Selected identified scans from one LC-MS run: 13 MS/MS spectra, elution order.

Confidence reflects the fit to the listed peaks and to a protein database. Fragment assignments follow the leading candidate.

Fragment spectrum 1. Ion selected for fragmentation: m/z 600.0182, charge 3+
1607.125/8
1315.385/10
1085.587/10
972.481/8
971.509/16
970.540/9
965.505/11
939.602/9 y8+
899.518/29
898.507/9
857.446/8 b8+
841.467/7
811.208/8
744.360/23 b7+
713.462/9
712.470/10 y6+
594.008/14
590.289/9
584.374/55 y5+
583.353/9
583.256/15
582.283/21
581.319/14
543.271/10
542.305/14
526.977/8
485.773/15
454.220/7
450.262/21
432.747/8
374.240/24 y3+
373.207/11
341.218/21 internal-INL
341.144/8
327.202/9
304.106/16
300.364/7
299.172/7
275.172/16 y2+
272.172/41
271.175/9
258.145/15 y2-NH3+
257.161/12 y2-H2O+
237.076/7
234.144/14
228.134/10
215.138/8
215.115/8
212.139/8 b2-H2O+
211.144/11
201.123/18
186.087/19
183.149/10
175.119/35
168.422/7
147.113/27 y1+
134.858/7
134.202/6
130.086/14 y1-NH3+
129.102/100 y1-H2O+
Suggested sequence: KTNQGTNINLKPIVQK picked at isotope +2
Probability: 95%
Lower-ranked matches: n/a
Monoisotopic mass: 1795.0316 Da | Measured neutral mass: 1797.033 Da (M+2 peak)

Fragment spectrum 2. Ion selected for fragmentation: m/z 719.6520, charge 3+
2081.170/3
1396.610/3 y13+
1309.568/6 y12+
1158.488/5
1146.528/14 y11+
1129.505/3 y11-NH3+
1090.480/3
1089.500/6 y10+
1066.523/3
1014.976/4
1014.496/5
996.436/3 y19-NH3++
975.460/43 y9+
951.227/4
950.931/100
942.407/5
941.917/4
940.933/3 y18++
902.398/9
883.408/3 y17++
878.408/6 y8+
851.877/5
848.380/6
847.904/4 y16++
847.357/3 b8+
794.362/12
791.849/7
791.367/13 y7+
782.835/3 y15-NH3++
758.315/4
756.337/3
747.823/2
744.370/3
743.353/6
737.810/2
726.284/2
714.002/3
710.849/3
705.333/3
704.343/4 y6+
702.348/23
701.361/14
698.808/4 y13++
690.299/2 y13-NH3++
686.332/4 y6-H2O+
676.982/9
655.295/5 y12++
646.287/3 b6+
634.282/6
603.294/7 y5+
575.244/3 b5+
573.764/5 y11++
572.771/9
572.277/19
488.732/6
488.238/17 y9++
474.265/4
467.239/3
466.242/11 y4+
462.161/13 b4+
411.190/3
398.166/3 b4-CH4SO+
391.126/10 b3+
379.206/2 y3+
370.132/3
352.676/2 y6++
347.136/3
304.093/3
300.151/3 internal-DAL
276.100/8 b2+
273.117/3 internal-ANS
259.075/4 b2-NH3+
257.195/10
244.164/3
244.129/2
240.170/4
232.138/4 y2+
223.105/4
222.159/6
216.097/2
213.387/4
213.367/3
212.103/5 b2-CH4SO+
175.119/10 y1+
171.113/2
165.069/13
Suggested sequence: M[Oxidation]QDALANSYGNPSSTHSFGR picked at isotope +1
Probability: 85%
Lower-ranked matches: M[Oxidation]QDALAN[Deamidated]SYGNPSSTHSFGR 10%
Either deamidation, or the instrument picked a heavier isotope.
Monoisotopic mass: 2154.9389 Da | Measured neutral mass: 2155.934 Da (M+1 peak)

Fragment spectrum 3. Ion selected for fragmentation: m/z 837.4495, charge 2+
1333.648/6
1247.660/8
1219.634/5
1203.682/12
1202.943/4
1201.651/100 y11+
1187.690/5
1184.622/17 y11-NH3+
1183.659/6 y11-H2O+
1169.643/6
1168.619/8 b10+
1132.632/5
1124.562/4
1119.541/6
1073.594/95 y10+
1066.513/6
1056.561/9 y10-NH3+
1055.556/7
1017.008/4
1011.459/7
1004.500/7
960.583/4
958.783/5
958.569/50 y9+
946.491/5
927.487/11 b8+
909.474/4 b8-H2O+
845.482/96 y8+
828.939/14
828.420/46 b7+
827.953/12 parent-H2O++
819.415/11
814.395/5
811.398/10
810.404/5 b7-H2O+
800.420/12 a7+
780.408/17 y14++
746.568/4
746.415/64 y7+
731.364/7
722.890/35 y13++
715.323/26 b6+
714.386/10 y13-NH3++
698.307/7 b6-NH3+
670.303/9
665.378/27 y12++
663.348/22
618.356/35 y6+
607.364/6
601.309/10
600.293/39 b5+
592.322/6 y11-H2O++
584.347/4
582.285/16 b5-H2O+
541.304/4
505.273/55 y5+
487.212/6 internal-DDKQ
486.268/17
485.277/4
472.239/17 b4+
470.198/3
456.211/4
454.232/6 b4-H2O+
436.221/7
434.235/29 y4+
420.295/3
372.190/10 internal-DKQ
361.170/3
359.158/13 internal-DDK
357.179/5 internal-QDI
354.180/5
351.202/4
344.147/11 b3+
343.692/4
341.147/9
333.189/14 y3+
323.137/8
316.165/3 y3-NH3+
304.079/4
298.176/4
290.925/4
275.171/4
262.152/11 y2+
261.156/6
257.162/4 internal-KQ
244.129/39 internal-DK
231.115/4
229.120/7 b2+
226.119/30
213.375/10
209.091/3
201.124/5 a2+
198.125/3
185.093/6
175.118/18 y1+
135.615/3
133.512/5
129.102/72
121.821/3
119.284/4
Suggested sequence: IDDKQDIVQIATASR picked at isotope +1
Probability: 99%
Lower-ranked matches: n/a
Monoisotopic mass: 1671.8792 Da | Measured neutral mass: 1672.884 Da (M+1 peak)

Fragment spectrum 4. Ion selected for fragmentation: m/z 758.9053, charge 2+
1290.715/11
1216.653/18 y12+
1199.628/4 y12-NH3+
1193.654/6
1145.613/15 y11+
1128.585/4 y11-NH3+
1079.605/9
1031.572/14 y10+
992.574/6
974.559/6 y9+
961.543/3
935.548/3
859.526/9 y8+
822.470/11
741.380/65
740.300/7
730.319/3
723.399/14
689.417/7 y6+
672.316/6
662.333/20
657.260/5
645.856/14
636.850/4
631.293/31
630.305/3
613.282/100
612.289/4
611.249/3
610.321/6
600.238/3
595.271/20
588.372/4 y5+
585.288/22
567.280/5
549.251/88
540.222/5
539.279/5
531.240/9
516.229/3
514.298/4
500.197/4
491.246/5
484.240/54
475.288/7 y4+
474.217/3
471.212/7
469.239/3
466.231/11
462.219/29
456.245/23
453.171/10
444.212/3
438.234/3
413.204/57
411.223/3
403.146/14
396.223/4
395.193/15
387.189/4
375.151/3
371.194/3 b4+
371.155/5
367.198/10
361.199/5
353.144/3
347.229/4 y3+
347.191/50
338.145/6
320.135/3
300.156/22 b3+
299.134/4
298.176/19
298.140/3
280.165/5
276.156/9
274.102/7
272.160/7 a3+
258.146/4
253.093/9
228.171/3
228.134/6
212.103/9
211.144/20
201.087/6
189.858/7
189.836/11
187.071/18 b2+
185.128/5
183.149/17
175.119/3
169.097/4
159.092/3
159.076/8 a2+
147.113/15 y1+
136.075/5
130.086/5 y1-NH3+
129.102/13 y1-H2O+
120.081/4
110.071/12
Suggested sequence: DAIANGDVATIQSIK picked at isotope +1
Probability: 90%
Lower-ranked matches: n/a
Monoisotopic mass: 1514.7940 Da | Measured neutral mass: 1515.796 Da (M+1 peak)

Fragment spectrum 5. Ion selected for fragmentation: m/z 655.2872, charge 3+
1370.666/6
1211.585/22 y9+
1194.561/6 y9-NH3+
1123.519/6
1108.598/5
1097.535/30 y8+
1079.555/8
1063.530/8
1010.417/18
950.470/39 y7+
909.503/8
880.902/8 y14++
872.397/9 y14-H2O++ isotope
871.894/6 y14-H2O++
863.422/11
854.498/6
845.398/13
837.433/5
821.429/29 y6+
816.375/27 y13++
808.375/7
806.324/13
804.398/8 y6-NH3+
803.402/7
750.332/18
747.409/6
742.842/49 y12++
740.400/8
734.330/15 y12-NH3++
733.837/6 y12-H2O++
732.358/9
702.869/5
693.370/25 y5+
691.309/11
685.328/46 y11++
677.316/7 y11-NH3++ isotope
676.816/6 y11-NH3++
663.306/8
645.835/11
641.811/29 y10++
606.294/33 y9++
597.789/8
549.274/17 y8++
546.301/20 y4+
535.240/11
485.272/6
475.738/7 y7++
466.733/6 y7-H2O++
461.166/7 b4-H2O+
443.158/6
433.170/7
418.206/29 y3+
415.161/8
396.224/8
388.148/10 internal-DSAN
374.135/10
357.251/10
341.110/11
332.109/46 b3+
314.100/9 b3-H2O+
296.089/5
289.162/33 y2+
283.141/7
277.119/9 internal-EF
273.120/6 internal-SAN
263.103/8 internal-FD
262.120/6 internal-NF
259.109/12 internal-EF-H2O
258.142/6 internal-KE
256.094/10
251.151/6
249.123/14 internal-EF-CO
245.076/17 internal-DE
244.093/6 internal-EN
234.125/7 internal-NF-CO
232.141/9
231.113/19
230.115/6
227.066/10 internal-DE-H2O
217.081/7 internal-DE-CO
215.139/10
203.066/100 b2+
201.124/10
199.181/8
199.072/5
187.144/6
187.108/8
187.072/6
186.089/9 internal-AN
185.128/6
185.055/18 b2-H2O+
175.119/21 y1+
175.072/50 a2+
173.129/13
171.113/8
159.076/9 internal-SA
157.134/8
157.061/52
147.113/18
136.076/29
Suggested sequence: SDEFDSANFEQFKENR picked at isotope +1
Probability: 99%
Lower-ranked matches: n/a
Monoisotopic mass: 1961.8391 Da | Measured neutral mass: 1962.840 Da (M+1 peak)

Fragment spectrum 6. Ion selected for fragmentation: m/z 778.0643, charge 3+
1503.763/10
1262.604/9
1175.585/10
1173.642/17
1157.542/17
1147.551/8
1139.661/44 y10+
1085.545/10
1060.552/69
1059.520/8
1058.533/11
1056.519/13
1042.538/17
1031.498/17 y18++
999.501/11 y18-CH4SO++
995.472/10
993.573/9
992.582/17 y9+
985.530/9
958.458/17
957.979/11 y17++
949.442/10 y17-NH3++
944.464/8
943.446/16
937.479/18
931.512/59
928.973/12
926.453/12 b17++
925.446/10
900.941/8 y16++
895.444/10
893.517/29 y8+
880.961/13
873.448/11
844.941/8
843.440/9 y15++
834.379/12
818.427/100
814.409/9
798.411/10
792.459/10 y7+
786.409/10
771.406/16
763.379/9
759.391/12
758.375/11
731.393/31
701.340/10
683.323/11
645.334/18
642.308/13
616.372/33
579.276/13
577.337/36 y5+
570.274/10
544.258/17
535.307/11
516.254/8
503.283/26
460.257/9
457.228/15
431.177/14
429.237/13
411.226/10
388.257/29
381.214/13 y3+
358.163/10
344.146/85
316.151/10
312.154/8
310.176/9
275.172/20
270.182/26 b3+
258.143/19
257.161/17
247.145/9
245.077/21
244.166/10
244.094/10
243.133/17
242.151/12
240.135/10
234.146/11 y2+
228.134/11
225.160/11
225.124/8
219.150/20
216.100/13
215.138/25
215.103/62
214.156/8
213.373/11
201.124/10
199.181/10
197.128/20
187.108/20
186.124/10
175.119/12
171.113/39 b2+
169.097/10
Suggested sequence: GIVFNDDGM[Oxidation]QVFVTSKPVFSK picked at isotope +1
Probability: 98%
Lower-ranked matches: n/a
Monoisotopic mass: 2330.1617 Da | Measured neutral mass: 2331.171 Da (M+1 peak)

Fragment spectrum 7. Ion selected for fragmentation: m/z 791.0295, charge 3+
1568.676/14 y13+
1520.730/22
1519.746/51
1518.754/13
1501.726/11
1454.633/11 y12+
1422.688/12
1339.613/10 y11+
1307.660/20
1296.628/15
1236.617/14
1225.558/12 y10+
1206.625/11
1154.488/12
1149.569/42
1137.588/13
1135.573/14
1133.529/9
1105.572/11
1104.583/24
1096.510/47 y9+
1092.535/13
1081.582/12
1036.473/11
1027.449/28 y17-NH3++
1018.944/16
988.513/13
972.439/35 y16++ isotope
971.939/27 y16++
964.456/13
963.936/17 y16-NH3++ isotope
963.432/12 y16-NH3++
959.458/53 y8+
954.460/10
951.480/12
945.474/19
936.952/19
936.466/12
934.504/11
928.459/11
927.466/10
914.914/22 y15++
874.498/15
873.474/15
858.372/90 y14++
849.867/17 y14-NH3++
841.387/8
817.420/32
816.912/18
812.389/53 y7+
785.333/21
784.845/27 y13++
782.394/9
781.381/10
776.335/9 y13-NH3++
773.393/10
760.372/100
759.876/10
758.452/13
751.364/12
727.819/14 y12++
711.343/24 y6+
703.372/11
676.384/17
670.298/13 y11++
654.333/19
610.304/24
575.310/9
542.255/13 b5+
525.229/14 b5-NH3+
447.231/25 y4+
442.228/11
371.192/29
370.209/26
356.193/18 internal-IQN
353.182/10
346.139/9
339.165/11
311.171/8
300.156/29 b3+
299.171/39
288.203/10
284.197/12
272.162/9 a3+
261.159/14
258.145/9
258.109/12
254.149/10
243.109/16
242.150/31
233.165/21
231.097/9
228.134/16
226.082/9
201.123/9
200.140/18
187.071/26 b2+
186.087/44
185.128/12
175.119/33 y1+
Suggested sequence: DAIQNIFNDNEHFTTYGTNR picked at isotope +1
Probability: 98%
Lower-ranked matches: n/a
Monoisotopic mass: 2369.0673 Da | Measured neutral mass: 2370.067 Da (M+1 peak)

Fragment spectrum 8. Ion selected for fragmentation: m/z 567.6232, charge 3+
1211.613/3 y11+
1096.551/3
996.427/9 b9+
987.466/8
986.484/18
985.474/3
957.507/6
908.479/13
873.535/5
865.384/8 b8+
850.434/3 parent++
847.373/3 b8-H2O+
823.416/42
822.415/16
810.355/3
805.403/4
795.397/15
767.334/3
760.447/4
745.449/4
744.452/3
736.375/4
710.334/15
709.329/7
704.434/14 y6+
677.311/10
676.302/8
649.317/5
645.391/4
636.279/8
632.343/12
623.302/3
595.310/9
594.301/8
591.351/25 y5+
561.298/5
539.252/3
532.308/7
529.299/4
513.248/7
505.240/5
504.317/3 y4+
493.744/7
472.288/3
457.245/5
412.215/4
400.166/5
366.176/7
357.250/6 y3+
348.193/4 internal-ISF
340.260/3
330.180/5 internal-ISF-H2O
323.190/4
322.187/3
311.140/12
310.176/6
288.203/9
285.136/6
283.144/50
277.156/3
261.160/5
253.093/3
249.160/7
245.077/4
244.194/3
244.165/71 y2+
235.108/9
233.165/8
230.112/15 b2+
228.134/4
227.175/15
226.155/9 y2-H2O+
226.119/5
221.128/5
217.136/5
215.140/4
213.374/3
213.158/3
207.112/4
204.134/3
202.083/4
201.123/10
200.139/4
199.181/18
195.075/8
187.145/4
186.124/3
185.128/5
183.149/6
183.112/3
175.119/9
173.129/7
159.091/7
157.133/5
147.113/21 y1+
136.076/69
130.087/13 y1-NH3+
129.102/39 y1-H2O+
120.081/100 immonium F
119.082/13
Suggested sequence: TQMKDFGGMISFIPK picked at isotope +1
Probability: 99%
Lower-ranked matches: n/a
Monoisotopic mass: 1698.8473 Da | Measured neutral mass: 1699.848 Da (M+1 peak)

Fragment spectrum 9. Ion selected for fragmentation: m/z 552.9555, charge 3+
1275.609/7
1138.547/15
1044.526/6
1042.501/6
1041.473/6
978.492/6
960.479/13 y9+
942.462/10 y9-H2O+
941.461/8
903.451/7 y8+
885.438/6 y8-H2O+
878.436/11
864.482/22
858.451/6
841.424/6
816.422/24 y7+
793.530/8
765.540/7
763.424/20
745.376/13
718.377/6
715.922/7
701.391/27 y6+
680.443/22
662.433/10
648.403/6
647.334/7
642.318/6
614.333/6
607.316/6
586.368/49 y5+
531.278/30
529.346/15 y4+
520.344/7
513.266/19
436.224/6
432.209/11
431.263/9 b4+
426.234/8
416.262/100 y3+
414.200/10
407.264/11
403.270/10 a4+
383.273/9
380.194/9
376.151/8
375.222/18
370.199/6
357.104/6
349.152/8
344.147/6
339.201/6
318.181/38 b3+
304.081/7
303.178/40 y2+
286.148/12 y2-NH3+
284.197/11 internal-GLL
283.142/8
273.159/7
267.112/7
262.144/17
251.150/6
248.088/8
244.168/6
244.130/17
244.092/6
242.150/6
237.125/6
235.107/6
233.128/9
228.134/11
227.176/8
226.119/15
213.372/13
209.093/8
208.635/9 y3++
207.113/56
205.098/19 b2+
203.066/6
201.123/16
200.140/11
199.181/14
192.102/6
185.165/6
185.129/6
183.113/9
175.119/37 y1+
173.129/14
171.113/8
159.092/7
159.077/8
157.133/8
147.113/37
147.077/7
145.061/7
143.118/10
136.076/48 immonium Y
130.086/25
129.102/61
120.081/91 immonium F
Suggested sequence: FGLLYTGSDDGLIQR picked at isotope +2
Probability: 99%
Lower-ranked matches: n/a
Monoisotopic mass: 1653.8362 Da | Measured neutral mass: 1655.845 Da (M+2 peak)

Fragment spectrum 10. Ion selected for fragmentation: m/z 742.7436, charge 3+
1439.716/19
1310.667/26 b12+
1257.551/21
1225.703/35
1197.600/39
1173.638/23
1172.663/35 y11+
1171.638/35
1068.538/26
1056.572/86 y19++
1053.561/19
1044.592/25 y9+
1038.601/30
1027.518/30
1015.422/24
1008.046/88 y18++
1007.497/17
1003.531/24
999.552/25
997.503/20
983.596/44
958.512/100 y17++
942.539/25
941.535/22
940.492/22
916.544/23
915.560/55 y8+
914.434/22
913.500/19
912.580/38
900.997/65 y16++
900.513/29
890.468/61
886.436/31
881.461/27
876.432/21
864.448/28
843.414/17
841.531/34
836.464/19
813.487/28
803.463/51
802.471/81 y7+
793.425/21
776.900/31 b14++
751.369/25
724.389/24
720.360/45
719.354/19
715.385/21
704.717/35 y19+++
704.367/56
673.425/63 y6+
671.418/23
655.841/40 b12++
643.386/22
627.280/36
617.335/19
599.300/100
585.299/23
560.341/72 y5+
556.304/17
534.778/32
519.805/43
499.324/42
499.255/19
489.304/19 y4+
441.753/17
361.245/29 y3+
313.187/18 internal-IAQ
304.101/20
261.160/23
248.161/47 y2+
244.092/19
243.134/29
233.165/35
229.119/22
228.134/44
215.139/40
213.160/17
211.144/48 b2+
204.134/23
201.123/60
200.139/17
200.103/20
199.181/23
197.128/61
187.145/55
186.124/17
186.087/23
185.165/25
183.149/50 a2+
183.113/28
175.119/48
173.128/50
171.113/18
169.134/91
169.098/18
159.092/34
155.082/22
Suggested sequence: IPVDERPVFGAELEIAQITK picked at isotope +1
Probability: 99%
Lower-ranked matches: n/a
Monoisotopic mass: 2224.2103 Da | Measured neutral mass: 2225.209 Da (M+1 peak)

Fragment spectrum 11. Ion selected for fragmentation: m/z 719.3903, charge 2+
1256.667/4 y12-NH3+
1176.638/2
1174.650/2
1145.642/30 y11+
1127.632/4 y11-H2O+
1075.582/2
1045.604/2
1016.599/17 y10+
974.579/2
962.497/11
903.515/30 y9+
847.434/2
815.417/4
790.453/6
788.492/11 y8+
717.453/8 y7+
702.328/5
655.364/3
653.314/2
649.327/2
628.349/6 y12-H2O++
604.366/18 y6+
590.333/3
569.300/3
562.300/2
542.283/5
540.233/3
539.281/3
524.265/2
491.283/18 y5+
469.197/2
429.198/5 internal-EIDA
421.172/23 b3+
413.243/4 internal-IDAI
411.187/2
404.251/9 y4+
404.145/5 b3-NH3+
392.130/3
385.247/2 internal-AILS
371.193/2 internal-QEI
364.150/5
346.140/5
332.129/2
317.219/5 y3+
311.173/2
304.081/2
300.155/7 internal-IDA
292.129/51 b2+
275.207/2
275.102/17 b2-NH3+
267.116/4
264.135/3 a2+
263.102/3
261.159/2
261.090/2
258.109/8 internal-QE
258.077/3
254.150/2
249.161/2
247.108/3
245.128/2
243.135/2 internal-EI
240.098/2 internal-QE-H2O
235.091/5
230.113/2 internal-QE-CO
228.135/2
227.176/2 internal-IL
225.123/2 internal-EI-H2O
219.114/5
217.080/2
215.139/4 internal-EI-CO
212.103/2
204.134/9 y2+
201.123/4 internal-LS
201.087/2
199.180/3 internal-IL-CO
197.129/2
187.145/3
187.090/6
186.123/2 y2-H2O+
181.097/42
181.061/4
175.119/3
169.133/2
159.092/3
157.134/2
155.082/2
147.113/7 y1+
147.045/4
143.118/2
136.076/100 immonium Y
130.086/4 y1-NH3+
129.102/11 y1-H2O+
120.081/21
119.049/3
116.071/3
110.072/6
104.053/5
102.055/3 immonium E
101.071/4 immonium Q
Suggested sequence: YQEIDAILSSLGK picked at isotope +1
Probability: 99%
Lower-ranked matches: n/a
Monoisotopic mass: 1435.7559 Da | Measured neutral mass: 1436.766 Da (M+1 peak)

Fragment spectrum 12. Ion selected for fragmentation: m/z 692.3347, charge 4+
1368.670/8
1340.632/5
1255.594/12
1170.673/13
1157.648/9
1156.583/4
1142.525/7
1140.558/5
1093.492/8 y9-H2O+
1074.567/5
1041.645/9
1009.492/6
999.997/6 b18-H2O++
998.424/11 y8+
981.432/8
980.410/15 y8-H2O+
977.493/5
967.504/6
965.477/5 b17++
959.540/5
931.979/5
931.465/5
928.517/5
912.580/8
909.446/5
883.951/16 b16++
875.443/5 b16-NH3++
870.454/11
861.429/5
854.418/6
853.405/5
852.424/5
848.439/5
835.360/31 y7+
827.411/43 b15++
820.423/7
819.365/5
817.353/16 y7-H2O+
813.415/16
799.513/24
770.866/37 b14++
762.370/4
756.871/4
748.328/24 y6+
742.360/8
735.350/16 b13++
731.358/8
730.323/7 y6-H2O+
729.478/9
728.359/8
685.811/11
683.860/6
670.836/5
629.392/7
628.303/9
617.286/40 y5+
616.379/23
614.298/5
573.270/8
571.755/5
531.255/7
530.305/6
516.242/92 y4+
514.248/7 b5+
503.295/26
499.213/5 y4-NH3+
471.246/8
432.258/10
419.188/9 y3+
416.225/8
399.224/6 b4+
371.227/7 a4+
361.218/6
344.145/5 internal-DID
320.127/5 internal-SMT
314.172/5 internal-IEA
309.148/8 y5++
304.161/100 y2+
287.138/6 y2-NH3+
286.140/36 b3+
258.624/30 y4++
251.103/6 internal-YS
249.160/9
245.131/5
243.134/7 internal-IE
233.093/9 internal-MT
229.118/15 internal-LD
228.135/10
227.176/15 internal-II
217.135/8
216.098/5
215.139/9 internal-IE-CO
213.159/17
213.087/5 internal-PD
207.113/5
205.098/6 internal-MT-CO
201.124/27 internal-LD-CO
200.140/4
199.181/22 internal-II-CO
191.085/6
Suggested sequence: GLDIDDDAFKHIEAIIYSMTPDER picked at isotope +2
Probability: 99%
Lower-ranked matches: n/a
Monoisotopic mass: 2763.3062 Da | Measured neutral mass: 2765.310 Da (M+2 peak)

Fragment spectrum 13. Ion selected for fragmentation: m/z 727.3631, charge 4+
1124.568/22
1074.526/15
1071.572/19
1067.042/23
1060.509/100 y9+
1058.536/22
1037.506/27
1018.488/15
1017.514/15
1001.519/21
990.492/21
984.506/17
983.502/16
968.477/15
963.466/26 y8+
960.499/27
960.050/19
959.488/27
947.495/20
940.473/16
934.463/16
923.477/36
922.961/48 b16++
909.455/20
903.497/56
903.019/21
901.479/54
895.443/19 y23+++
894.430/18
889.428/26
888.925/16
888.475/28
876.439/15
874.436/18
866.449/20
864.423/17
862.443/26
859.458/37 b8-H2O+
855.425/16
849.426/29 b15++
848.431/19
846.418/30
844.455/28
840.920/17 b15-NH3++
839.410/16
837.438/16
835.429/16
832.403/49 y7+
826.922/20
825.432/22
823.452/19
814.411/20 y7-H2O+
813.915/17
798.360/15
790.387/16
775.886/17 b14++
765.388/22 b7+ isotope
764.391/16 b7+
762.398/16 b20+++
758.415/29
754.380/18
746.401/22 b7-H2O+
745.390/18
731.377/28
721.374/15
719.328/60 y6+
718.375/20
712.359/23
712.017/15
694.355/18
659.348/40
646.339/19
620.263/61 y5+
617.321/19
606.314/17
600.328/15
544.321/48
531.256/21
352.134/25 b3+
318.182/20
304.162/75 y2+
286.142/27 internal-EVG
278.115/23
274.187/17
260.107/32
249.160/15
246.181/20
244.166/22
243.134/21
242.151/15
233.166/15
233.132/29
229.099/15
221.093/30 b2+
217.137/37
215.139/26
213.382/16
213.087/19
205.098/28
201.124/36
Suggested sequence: YGMISVIIHEVGHNFFPMIVNSDER picked at isotope +2
Probability: 90%
Lower-ranked matches: n/a
Monoisotopic mass: 2903.4099 Da | Measured neutral mass: 2905.423 Da (M+2 peak)

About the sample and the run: Taxon: Maribacter sp. MAR_2009_72. Experimental condition: strain: MAR_2009_72 (DSM 29384); material: cells; medium: HaHa_100V with 0.3 g/L casamino acids; treatment: galactose; dose: 2 g/L; time: harvest at OD600 0.25. The peptides result from digestion with trypsin. Instrument: Q Exactive HF (fragmentation by HCD).